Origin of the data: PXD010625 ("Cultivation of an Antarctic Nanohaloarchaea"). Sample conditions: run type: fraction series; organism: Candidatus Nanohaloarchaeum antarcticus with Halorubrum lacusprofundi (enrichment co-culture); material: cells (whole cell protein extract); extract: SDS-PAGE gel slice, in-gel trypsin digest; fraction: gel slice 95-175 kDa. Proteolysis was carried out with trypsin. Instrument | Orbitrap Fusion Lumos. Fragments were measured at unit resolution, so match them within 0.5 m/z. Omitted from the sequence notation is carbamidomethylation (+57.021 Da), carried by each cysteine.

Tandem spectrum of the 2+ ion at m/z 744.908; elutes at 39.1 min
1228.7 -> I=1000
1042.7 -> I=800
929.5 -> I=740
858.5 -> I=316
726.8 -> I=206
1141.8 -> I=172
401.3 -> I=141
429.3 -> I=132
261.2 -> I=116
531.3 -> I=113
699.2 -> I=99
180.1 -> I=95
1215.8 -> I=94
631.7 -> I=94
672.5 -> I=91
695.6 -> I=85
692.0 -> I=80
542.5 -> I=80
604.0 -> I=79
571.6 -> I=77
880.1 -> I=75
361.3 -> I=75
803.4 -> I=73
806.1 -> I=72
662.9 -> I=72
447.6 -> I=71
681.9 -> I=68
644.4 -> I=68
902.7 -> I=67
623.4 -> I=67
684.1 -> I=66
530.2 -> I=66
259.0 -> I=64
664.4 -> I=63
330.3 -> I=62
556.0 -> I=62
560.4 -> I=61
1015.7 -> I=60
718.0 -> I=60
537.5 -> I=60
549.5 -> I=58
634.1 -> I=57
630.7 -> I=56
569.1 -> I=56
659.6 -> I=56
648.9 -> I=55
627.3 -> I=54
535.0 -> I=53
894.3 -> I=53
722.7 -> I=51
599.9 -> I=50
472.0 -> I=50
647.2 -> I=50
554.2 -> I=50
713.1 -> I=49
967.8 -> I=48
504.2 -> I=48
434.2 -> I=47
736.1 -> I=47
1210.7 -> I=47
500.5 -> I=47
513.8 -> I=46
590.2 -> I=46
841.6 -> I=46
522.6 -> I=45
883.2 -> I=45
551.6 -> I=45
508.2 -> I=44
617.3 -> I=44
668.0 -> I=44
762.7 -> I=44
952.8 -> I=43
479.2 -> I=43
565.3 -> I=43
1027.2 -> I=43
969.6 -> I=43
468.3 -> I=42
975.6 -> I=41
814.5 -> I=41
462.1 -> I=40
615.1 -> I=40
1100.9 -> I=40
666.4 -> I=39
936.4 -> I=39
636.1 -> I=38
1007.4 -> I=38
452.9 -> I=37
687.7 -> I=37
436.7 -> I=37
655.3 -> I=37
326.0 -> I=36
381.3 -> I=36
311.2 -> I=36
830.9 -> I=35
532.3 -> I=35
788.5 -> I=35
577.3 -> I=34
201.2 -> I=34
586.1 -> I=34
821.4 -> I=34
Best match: LM[Oxidation]SVIADVNELIR
Certainty: 0.99
PTMs: oxidation on M2
Monoisotopic mass: 1487.8018 Da
Fragment matches: 261.2 b2; 330.3 b3-H2O; 401.3 y3; 429.3 b4-H2O; 560.4 b5; 644.4 y5; 858.5 y7; 929.5 y8; 1042.7 y9; 1141.8 y10; 1210.7 y11-H2O; 1228.7 y11